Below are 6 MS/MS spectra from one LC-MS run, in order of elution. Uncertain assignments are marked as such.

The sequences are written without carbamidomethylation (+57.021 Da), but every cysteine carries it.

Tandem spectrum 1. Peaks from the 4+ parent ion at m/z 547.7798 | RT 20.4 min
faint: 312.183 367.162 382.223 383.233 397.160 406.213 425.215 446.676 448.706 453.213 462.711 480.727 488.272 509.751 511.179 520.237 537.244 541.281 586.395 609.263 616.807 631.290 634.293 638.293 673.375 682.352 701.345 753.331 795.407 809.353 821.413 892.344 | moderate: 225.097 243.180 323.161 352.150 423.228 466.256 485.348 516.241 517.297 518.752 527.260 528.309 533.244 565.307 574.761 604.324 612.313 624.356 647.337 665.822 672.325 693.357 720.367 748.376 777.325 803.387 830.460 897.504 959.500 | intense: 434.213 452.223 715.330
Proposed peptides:
#1 VHSQIQEAAQHEEDTPLKK: probable, 90%
What each peak is: 485.348 (y4); 243.180 (y4++); 586.395 (y5); 830.460 (y7); 959.500 (y8); 748.376 (y13++); 452.223 (b4); 565.307 (b5); 693.357 (b6); 803.387 (y14-H2O++); 434.213 (b4-H2O); 511.179 (internal HEED)

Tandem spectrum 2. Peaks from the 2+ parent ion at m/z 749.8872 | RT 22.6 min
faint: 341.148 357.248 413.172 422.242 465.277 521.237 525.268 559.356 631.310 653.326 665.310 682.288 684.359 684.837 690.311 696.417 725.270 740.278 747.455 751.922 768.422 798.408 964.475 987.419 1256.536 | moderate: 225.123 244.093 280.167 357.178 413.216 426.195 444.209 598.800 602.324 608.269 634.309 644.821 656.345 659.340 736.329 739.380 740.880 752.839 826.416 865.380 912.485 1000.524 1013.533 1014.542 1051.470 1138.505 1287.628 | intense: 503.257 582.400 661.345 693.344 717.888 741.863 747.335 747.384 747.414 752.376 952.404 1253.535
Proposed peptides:
#1 IPM[+15.9949]QTSEHALTVR: probable, 90%
What each peak is: 559.356 (y5); 696.417 (y6); 912.485 (y8); 1013.533 (y9); 644.821 (y11++); 693.344 (y12++); 661.345 (y12-CH4SO++); 684.837 (y12-NH3++); 422.242 (b4-CH4SO); 717.888 (parent-CH4SO++); 740.880 (parent-H2O++); 1014.542 (y9 iso1)

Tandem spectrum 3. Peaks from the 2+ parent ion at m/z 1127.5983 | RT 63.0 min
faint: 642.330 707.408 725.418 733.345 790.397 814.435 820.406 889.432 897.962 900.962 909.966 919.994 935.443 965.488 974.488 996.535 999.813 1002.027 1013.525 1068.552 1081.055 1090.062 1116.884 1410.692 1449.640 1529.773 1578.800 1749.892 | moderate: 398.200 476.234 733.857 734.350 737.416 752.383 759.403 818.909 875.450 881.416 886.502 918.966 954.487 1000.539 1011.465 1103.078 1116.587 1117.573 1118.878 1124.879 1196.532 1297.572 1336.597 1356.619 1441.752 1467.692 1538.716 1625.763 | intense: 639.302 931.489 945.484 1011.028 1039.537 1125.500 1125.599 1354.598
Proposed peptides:
#1 NISTPVISAELENPLELTSAR: probable, 90%
What each peak is: 886.502 (y8); 1000.539 (y9); 1529.773 (y14); 919.994 (y17++); 725.418 (b7); 1125.599 (b11); 398.200 (b4-H2O); 707.408 (b7-H2O)

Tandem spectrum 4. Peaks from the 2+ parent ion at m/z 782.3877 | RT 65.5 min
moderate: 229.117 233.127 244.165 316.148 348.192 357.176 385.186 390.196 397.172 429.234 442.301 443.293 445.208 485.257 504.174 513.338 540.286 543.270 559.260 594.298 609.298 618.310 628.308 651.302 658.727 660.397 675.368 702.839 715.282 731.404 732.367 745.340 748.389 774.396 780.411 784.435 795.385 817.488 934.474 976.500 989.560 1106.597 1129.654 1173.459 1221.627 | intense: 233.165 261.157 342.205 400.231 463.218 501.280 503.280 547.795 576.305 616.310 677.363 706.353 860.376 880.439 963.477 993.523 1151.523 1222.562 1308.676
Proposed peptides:
#1 DLLAGCWAPYLER: secure, 99%
What each peak is: 677.363 (y5); 748.389 (y6); 934.474 (y7); 1151.523 (y9); 1222.562 (y10); 229.117 (b2); 342.205 (b3)

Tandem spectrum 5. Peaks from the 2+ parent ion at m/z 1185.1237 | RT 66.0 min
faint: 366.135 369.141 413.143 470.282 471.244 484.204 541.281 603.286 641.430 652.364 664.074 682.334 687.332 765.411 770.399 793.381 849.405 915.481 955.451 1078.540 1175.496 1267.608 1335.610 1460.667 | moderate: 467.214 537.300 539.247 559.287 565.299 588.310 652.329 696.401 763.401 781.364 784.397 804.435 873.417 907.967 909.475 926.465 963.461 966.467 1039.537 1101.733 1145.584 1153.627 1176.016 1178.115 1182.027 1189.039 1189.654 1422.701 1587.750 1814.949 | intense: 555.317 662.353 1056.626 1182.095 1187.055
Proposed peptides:
#1 IPVSSAPPGSWVLIEGVDASIM[+15.9949]K: uncertain, 60%
#2 other: uncertain, 40%
What each peak is: 565.299 (y5); 1078.540 (y10); 907.967 (y17++); 555.317 (b6); 652.364 (b7); 537.300 (b6-H2O)

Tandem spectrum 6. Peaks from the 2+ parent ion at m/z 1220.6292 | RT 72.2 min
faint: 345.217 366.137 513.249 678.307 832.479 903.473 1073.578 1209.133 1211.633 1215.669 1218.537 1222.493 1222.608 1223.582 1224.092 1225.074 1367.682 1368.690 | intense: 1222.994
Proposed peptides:
#1 DQATYVSTQFLIGLM[+15.9949]SNPALVR: uncertain, 60%
#2 other: uncertain, 40%
What each peak is: 903.473 (y8); 1073.578 (y10); 678.307 (b6); 1367.682 (b12); 1211.633 (parent-H2O++); 1368.690 (b12 iso1)

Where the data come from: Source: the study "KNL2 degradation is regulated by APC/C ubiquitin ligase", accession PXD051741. The material is from Arabidopsis thaliana. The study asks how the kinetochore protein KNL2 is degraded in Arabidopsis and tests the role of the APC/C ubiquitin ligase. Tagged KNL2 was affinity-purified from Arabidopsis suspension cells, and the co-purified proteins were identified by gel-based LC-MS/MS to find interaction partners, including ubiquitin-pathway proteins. Recorded for this sample: extract: IgG bead affinity purification, in-gel tryptic digest. The protease used was trypsin. These spectra were measured on maXis.